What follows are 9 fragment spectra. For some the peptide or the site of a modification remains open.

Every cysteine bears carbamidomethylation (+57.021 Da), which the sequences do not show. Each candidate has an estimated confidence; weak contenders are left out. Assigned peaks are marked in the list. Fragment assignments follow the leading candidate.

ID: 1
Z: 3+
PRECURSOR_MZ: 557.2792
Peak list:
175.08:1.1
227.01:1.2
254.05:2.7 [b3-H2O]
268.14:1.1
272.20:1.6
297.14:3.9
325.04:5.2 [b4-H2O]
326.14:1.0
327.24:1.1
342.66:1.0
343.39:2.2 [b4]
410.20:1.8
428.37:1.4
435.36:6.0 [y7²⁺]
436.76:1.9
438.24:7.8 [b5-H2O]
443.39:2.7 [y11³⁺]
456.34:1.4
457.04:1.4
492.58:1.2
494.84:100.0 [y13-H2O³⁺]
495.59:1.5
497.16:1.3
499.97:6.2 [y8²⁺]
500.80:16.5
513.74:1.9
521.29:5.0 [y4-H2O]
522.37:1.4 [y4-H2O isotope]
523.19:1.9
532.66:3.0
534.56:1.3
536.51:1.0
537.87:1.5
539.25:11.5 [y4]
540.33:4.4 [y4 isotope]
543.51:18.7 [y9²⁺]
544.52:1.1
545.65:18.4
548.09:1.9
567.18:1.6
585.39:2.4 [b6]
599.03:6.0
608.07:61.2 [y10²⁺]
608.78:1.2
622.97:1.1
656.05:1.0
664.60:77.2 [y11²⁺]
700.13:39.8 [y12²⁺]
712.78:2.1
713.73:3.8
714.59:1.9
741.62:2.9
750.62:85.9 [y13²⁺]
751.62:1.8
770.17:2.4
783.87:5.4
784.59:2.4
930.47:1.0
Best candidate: GLTAIESESENAHRR
Assignment confidence: 99%

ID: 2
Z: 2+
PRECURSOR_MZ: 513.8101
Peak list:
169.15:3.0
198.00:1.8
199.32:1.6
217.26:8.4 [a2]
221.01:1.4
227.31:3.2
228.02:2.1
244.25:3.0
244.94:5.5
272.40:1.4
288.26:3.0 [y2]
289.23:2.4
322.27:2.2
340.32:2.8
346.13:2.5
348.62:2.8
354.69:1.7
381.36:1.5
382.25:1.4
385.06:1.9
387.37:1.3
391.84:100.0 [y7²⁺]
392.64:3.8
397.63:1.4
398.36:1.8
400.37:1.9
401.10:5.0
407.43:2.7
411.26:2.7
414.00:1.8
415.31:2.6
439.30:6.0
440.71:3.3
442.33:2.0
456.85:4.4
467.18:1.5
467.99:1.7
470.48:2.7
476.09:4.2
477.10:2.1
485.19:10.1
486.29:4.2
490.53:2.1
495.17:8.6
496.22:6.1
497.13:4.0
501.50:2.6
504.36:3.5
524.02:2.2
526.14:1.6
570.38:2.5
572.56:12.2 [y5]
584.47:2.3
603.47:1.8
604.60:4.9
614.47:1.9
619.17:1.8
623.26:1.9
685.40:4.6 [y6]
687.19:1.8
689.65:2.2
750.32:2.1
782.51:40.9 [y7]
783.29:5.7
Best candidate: LMPIANVIR
Assignment confidence: 98%

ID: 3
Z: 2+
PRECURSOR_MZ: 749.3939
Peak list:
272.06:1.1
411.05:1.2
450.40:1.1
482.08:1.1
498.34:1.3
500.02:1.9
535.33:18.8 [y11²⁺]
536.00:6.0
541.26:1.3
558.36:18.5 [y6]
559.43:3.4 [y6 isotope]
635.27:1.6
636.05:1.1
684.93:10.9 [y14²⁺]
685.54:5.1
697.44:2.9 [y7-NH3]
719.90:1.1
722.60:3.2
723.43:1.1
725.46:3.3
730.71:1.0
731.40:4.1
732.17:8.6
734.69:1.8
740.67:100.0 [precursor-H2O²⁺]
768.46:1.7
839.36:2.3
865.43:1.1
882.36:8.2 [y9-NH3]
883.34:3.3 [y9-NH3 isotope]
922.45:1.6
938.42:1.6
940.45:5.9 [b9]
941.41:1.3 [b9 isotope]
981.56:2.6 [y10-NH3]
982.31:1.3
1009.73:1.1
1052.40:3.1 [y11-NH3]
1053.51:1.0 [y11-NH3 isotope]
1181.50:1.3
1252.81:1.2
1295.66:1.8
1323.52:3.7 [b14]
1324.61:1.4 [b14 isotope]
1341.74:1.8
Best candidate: EVAEAVNARPGASAR
Assignment confidence: 99%

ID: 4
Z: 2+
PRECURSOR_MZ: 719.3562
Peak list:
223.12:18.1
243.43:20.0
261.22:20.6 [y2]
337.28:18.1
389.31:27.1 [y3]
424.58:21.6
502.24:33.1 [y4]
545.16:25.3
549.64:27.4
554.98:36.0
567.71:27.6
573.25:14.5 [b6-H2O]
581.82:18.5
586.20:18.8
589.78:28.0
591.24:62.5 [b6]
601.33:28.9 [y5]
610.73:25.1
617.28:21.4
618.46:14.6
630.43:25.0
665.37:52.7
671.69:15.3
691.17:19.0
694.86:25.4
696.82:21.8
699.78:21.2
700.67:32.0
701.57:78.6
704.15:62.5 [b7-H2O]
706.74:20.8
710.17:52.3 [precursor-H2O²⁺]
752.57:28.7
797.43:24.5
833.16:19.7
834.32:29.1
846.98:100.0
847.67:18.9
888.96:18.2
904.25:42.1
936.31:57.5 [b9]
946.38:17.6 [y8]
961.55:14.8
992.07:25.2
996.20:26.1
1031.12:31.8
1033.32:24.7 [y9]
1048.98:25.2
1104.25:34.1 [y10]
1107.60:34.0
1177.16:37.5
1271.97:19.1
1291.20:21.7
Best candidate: ADFASVMDVLQNK
Assignment confidence: 98%

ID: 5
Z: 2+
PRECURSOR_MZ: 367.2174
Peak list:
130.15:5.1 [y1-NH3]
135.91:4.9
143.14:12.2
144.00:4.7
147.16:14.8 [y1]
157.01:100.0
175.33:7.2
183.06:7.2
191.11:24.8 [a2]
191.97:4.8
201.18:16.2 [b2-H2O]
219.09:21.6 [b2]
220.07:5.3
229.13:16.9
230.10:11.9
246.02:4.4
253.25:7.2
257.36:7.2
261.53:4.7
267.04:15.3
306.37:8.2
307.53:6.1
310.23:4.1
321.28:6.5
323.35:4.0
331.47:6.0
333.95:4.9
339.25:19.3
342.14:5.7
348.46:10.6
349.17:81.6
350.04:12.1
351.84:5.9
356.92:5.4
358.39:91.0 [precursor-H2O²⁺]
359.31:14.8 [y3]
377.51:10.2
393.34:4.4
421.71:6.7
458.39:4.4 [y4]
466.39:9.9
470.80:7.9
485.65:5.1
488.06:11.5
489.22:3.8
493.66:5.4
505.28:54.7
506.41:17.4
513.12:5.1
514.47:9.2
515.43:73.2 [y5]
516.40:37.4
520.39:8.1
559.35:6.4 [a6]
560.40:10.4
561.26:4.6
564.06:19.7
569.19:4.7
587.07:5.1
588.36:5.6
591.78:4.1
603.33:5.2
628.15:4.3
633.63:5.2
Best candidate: SMGVIVK
Assignment confidence: 90%

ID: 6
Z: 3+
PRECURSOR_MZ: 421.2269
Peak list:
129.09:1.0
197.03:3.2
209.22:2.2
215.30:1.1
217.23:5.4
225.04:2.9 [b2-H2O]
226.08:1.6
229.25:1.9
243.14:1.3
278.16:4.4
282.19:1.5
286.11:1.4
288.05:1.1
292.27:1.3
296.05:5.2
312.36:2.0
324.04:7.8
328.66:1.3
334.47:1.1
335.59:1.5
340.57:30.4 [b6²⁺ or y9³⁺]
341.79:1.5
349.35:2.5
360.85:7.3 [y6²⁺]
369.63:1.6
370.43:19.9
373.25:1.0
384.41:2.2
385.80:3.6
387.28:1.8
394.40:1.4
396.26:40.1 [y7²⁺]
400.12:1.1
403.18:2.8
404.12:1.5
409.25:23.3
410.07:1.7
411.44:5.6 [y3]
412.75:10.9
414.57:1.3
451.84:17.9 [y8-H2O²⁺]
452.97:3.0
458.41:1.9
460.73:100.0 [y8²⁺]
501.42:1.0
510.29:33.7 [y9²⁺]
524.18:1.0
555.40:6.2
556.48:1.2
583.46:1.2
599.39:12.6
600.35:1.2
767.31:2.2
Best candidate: EIVEAHATVHR
Assignment confidence: 95%

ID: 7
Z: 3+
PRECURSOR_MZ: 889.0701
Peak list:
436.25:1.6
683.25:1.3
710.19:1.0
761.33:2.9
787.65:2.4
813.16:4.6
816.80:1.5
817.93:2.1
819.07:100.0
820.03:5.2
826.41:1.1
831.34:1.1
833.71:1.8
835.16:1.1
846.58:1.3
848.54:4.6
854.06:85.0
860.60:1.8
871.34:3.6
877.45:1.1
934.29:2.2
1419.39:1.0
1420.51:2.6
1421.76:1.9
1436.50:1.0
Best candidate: no confident match

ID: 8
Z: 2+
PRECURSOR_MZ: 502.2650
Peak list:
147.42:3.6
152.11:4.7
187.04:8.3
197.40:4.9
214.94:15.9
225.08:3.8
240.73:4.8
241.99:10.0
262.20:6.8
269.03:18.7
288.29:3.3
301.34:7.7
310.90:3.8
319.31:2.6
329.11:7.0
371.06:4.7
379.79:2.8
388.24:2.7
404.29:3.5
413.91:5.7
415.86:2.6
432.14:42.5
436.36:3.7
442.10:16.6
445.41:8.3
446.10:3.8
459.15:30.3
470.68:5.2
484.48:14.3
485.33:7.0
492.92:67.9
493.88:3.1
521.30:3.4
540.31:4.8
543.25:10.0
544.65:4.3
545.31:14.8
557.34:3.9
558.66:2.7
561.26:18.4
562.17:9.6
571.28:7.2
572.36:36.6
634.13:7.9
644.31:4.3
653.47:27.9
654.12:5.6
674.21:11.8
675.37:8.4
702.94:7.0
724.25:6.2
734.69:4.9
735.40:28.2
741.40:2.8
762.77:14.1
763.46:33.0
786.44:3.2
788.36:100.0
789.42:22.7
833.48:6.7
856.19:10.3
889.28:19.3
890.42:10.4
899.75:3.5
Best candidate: unknown

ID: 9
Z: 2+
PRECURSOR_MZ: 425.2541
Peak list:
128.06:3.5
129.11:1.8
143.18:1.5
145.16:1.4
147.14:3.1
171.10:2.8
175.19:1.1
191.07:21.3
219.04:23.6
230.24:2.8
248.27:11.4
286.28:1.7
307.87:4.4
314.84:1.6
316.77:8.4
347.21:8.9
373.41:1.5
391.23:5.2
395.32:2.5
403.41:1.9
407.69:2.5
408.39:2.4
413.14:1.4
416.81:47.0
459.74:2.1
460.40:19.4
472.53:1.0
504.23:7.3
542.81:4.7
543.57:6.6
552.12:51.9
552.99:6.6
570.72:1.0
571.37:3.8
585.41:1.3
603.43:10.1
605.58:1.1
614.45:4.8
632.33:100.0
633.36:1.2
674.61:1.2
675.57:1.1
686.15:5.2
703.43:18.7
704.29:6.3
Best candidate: no peptide assigned

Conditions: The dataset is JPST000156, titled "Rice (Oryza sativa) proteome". This one is from Oryza sativa. Tryptic digests of cultured rice cell proteins, optionally fractionated by SCX or IEF; nanoLC-MS/MS on an LTQ Orbitrap hybrid ion trap-orbitrap. The sample was digested using trypsin. The data come from LTQ Orbitrap. Expect fragment mass errors of up to 0.5 m/z.